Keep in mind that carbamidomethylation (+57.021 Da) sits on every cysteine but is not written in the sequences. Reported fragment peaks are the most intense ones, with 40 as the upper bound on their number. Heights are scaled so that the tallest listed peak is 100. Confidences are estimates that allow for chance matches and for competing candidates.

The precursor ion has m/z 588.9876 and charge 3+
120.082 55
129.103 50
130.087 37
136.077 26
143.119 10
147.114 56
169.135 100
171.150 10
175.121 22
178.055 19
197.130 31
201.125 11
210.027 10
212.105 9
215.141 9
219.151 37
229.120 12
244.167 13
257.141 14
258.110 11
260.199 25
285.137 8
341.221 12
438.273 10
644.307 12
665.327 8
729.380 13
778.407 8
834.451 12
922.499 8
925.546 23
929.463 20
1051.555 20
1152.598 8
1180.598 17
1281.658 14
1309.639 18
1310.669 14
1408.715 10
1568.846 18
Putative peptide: PVEETQRPPTLQEIK
Conf.: 85%
Other contenders: none found
Modifications: none; Precursor error: -0.4 ppm; Source protein: Ras association domain-containing protein 5 (RASSF5, Q8WWW0); Organism: Homo sapiens; Neutral mass: 1763.941 Da; Order not fixed by the main ion series: E3-R7, P8-E13
Fragment matches:
169.135: a(2)
147.114: y(1)
129.103: y(1)-H2O
130.087: y(1)-NH3
197.130: b(2)
260.199: y(2)
925.546: y(8)
1568.846: y(13)
834.451: y(14)++

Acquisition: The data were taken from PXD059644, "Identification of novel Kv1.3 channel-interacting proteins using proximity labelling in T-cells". Species sampled: Homo sapiens. Proteins were proteolysed with trypsin. The experiment used Q Exactive as its mass spectrometer. These are deconvoluted peaks, so an ion of higher charge, the precursor included, can appear at its 1+ m/z.